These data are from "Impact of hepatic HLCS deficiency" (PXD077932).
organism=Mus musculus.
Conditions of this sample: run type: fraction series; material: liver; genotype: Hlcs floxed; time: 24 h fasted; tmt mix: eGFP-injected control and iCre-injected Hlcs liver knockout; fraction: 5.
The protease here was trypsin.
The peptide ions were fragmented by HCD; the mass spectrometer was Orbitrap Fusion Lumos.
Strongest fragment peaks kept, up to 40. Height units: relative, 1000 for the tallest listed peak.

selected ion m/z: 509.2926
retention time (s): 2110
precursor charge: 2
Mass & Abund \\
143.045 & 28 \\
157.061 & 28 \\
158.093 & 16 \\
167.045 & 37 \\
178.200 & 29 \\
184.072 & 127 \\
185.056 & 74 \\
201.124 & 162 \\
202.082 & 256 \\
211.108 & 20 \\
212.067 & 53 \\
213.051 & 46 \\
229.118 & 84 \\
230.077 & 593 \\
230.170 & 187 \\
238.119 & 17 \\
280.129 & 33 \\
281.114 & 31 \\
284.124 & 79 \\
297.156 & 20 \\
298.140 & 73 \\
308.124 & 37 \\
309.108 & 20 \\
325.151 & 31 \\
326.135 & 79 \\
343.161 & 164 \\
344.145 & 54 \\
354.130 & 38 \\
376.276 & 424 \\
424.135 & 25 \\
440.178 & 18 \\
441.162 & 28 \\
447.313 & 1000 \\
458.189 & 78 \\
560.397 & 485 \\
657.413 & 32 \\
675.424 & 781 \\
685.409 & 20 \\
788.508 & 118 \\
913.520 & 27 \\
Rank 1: NDIDIAK(+229.16) (prob. 65%); else NDIDLAK(+229.16) (prob. 30%)
I/L variants: identical fragment masses.
Interpreted peaks under the best match: [(201.124, "internal-DI-CO"), (202.082, "a2"), (212.067, "b2-H2O"), (213.051, "b2-NH3"), (229.118, "internal-DI"), (230.077, "b2"), (230.170, "whole tag"), (325.151, "b3-H2O"), (326.135, "b3-NH3"), (343.161, "b3"), (344.145, "internal-DID"), (376.276, "y1"), (440.178, "b4-H2O"), (441.162, "b4-NH3"), (447.313, "y2"), (458.189, "b4"), (560.397, "y3"), (657.413, "y4-H2O"), (675.424, "y4"), (788.508, "y5")]